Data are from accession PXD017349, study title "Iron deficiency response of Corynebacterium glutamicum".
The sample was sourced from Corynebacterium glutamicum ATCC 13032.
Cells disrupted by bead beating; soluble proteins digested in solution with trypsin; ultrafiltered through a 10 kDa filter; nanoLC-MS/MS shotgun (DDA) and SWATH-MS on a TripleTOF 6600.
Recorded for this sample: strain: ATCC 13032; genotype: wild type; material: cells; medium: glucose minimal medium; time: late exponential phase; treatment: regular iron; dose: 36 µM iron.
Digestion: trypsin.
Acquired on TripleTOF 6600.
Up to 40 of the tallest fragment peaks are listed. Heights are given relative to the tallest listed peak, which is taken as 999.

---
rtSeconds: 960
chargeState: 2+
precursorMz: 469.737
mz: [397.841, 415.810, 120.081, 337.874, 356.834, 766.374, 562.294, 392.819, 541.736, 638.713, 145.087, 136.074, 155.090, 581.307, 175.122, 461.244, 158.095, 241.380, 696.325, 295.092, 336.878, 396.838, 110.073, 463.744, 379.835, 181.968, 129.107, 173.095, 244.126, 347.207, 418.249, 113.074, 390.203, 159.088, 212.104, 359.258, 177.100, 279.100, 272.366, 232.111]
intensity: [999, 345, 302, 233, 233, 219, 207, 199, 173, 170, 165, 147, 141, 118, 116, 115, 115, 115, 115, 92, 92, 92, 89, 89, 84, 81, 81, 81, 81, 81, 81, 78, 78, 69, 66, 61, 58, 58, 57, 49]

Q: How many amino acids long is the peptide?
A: It has 10 residues.

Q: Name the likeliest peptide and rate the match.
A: ATGFTAASGR [very high, 99%]

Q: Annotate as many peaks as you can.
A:
175.122: y1
390.203: y4
461.244: y5
562.294: y6
766.374: y8
173.095: b2
158.095: y1-NH3
212.104: b3-H2O
120.081: F immonium

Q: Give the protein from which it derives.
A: Cation transport ATPases (Cgl2962, Q8NLI0), residues 463 to 472.

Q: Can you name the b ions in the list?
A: b2.